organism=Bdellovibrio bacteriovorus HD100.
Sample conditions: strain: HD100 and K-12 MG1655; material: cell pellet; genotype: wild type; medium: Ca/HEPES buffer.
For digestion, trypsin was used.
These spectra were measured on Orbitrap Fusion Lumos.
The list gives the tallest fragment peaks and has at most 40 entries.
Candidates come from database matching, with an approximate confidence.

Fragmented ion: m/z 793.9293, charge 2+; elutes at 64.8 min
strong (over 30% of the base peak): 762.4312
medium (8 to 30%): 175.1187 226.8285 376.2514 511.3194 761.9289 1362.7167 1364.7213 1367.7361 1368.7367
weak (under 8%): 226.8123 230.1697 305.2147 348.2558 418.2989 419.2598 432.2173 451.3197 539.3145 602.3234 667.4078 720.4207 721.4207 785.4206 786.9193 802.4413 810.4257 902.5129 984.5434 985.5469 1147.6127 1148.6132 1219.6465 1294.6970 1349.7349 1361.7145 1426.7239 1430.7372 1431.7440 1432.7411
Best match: (+304.21)-AYM(+15.99)VSLGIAADR
Confidence in the match: very strong
PTMs: a TMTpro tag on the N-terminus and oxidation on M3
Molecular formula: C63[13C]7H116N16[15N]2O21S
Theoretical neutral mass: 1585.8459 Da
Precursor mass error: -1.1 ppm
Explained intensity: 26%
Protein match: Peptidoglycan-associated lipoprotein (pal, Q6MQ51)
Residues: 124-135
Protein's organism: Bdellovibrio bacteriovorus
Measured neutral mass: 1585.844 Da
Order not fixed by the main ion series: M3-V4, S5-L6, G7-I8, A9-D11
Ions assigned: 175.12 (y1), 305.21 (whole tag), 348.26 (a1), 376.25 (b1), 432.22 (y4), 511.32 (a2), 539.31 (b2), 602.32 (y6), 721.42 (b4-CH4SO), 761.93 (prec-CH4SO++), 785.42 (b4), 802.44 (y8), 984.54 (y10-CH4SO), 985.55 (b6), 1147.61 (y11-CH4SO)